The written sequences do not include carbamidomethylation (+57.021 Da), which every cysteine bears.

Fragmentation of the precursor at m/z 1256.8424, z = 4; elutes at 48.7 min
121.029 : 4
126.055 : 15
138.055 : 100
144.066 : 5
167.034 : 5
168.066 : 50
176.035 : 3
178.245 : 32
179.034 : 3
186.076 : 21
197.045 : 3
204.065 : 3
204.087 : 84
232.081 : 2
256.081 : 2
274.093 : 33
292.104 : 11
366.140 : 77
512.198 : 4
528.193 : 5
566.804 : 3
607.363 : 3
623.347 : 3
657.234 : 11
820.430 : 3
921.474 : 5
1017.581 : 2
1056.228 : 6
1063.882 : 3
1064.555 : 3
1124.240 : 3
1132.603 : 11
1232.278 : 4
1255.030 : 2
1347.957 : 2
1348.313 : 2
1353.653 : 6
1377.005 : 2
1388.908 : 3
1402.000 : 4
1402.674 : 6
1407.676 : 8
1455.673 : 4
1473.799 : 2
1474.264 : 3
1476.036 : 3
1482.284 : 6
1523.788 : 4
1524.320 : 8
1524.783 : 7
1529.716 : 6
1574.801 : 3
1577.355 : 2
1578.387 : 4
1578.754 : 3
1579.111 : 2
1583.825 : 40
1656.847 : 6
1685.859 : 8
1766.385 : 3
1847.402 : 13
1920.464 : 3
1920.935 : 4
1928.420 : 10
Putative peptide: LSLHRPALEDLLLGSEAN[+2059.7349]LTCTLTGLR selected as M+1 [90%]
Elemental formula: C207H348N42O98S
Intensity explained: 70%
Precursor neutral mass: 5023.340 Da (M+1 peak)
Residues the ladder does not order: L1-R5, P6-E9, L12-L19, C21-R27
Peak assignments: {"138.055": "ox HexNAc fragment", "204.087": "ox HexNAc", "366.140": "ox HexHexNAc", "168.066": "ox HexNAc-2H2O", "1583.825": "Y1 2+", "274.093": "ox NeuAc-H2O", "186.076": "ox HexNAc-H2O", "1132.603": "b10", "292.104": "ox NeuAc", "657.234": "ox HexHexNAcNeuAc", "1056.228": "Y1 3+", "1482.284": "Y0 2+", "1656.847": "Y1+Fuc 2+", "144.066": "ox HexNAc fragment", "528.193": "ox Hex2HexNAc", "921.474": "y8", "512.198": "ox HexHexNAcFuc", "1766.385": "Y3 2+", "607.363": "b5", "566.804": "b10 2+", "820.430": "y7", "623.347": "b11 2+", "1017.581": "b9"}

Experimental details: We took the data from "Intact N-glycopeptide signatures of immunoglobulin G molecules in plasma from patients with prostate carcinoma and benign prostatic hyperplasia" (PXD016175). This sample is of Homo sapiens origin. Experimental condition: material: blood plasma, purified IgG; clinical group: benign prostatic hyperplasia; extract: HILIC N-glycopeptide enrichment. Peptides were produced with trypsin as the protease. Recorded with HCD fragmentation (instrument: Orbitrap Fusion Lumos).